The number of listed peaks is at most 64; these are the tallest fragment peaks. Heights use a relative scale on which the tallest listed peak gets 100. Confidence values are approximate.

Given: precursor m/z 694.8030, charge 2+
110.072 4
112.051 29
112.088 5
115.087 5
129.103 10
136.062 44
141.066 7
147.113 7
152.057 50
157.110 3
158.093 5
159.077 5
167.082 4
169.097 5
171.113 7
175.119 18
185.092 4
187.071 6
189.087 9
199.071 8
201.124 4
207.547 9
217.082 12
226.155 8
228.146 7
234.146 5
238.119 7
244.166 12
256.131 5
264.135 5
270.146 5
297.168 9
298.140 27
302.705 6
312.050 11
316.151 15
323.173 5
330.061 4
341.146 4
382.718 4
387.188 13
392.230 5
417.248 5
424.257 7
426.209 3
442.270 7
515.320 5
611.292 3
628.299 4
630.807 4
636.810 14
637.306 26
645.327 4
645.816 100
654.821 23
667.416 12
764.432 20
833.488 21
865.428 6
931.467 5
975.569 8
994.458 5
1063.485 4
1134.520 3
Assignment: RAS[+79.9663]EANISSSMR (almost certain, 99%)
PTMs: phosphorylation on S3 | Formula: C50H90N19O23PS | Monoisotopic mass: 1387.5915 Da | Intensity explained: 24% | Cleavages seen: 4 of 11 | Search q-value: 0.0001 | From protein: HTH CENPB-type domain-containing protein (NCU00392, Q7RYR8) | Measured neutral mass: 1387.591 Da | Stretches of unproven order: R1-A2, A5-M11
Ion assignments: 175.12 [y1]; 865.43 [y8]; 994.46 [y9]; 228.15 [b2]; 157.11 [y1-H2O]; 158.09 [y1-NH3]; 1063.49 [y10-H3PO4]; 1134.52 [y11-H3PO4]; 297.17 [b3-H3PO4]; 426.21 [b4-H3PO4]; 611.29 [b6-H3PO4]; 645.82 [prec-H3PO4^2]; 112.09 [immonium R-NH3]

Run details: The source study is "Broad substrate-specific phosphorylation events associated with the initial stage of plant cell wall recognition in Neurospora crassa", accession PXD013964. Taxonomy: Neurospora crassa. Digestion: trypsin. The experiment used Q Exactive as its mass spectrometer.